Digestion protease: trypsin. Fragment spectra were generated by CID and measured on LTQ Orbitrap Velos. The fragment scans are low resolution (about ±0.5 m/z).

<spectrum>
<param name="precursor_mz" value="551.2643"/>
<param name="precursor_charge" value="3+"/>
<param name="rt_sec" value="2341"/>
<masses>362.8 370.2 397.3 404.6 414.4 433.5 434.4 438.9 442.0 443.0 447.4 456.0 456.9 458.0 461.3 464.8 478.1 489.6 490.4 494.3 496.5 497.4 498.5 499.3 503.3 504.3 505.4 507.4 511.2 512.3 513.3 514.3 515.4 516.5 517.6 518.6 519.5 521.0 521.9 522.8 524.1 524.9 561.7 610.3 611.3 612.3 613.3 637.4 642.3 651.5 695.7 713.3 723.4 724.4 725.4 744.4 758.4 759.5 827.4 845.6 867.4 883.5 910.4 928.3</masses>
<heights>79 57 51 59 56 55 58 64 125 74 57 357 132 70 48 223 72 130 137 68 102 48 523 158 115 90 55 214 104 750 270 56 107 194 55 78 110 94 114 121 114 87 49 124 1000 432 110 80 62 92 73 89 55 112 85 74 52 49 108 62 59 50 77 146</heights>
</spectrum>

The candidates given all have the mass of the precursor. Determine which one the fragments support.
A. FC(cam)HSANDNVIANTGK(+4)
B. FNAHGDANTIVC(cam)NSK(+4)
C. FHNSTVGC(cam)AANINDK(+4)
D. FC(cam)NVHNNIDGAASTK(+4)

Answer B: FNAHGDANTIVC(cam)NSK(+4). b and y ions that find a matching peak: 3 for A, 13 for B, 1 for C and 2 for D.

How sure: 98%
Fragment ions: 456.0 = b9-H2O^2, 464.8 = b9^2, 494.3 = y4-H2O, 512.3 = y4, 513.3 = y4 13C, 611.3 = y5, 612.3 = y5 13C, 642.3 = b6, 713.3 = b7, 724.4 = y6, 827.4 = b8, 910.4 = b9-H2O, 928.3 = b9